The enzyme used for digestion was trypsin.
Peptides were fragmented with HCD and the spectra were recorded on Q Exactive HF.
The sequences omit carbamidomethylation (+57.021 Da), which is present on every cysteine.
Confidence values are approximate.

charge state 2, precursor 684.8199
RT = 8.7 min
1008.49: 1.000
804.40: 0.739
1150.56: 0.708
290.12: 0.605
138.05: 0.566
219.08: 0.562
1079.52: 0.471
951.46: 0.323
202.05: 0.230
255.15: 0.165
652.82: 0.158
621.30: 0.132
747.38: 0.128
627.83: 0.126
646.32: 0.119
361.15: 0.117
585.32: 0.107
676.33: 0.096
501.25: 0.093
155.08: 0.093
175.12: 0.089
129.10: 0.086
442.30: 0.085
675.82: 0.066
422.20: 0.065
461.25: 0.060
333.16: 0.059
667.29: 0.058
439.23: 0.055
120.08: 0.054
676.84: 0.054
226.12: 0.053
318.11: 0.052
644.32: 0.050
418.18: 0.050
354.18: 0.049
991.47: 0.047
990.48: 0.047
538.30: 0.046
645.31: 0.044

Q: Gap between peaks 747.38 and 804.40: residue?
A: That is a gap of 57.02, so it matches glycine (G) (residue mass 57.02).

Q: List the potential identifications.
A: {"AM[Oxidation]AAGFGTNANATR": "99%"}

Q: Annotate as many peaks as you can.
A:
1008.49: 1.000 y10
804.40: 0.739 y8
1150.56: 0.708 y12
290.12: 0.605 b3
138.05: 0.566 ?
219.08: 0.562 b2
1079.52: 0.471 y11
951.46: 0.323 y9
202.05: 0.230 ?
255.15: 0.165 ?
652.82: 0.158 p-CH4SO^2
621.30: 0.132 ?
747.38: 0.128 y7
627.83: 0.126 ?
646.32: 0.119 y6
361.15: 0.117 b4
585.32: 0.107 ?
676.33: 0.096 ?
501.25: 0.093 b6-CH4SO
155.08: 0.093 b2-CH4SO
175.12: 0.089 y1
129.10: 0.086 ?
442.30: 0.085 ?
675.82: 0.066 ?
422.20: 0.065 ?
461.25: 0.060 y4
333.16: 0.059 a4
667.29: 0.058 ?
439.23: 0.055 ?
120.08: 0.054 imm F
676.84: 0.054 ?
226.12: 0.053 b3-CH4SO
318.11: 0.052 ?
644.32: 0.050 ?
418.18: 0.050 b5
354.18: 0.049 b5-CH4SO
991.47: 0.047 y10-H2O isotope
990.48: 0.047 y10-H2O
538.30: 0.046 ?
645.31: 0.044 ?

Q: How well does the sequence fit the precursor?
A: A theoretical m/z of 684.8199 puts the error at 0.0 ppm.

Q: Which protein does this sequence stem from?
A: calpain-2 (F2P81_009822, A0A6A4SXV1), residues 13 to 26; the same sequence is also encoded elsewhere (other genes: 2).

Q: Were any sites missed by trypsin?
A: None were missed.